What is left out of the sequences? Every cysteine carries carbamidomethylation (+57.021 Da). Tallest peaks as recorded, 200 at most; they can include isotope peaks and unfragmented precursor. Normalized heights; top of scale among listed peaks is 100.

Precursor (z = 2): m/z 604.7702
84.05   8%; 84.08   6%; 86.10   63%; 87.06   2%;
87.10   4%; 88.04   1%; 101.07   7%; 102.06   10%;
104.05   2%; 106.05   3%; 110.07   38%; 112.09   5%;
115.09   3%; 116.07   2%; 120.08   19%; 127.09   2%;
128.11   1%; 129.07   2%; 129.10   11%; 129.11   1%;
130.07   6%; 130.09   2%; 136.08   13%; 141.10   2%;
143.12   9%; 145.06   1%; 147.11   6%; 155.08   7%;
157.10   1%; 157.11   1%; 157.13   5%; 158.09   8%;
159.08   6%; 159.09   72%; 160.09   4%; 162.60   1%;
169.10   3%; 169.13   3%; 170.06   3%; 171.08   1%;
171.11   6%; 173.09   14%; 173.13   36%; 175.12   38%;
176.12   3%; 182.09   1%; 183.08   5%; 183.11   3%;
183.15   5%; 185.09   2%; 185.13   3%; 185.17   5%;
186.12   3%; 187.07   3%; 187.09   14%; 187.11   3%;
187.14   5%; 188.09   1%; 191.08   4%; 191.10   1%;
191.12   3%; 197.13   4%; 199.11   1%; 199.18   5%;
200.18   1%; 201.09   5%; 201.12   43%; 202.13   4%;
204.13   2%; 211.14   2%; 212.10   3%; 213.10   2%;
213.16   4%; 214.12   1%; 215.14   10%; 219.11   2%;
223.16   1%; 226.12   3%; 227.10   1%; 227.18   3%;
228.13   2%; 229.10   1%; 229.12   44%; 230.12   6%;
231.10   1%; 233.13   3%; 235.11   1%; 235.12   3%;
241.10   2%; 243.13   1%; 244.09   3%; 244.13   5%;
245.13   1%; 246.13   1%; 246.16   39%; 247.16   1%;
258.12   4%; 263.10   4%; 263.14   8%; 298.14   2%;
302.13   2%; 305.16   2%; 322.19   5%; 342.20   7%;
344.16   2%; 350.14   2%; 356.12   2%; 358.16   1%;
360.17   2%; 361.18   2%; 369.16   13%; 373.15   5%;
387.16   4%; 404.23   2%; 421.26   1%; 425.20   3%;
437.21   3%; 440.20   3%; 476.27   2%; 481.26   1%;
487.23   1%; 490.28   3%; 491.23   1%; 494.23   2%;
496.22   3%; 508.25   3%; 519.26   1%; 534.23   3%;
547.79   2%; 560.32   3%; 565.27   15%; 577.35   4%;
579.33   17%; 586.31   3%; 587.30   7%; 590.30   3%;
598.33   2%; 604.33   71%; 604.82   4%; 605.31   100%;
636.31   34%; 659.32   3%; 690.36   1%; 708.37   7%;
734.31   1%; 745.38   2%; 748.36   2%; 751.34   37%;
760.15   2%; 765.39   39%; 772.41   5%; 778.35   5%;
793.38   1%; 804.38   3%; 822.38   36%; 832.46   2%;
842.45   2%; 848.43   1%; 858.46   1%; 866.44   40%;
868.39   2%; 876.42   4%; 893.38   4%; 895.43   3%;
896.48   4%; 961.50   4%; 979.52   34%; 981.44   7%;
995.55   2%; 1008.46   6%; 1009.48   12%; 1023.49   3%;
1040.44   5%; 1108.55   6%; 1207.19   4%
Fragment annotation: 84.05 (immonium E-18) | 88.04 (immonium D) | 102.06 (a1) | 112.09 (immonium R-17) | 120.08 (immonium F) | 157.11 (y1-18) | 158.09 (y1-17) | 159.09 (immonium W) | 160.09 (immonium W+i) | 173.09 (a2) | 175.12 (y1) | 176.12 (y1+i) | 183.08 (b2-18) | 201.09 (b2) | 244.09 (int. DAG) | 246.16 (y2) | 247.16 (y2+i) | 344.16 (y3-17) | 361.18 (y3) | 369.16 (b3-18) | 373.15 (int. WAD) | 387.16 (b3) | 440.20 (b4-18) | 491.23 (y4-17) | 496.22 (y9-17(2+)) | 508.25 (y4) | 565.27 (y5) | 636.31 (y6) | 734.31 (y7-17) | 751.34 (y7) | 822.38 (y8) | 1008.46 (y9)
Top hit: EAWADAGFDAR - confident, 99%
Calculated mass: 1207.5258 Da
Precursor error: +0.0 ppm
Share of listed intensity explained: 29%
From protein: 3-oxoacyl-[acyl-carrier-protein] synthase 2 (fabF5, A0ABY3Z8A9)
Residues: 85-95
Taxon: Streptomyces rimosus
Observed mass: 1207.526 Da
Stretches of unproven order: E1-A2

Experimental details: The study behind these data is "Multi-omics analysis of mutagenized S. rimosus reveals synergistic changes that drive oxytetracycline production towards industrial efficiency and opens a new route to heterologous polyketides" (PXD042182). The analysed material came from Streptomyces rimosus subsp. rimosus. Sample conditions: material: cells. The digest was prepared with trypsin. The instrument used was Q Exactive HF. Where isotope peaks gave a fragment's charge, it was converted to its singly charged m/z.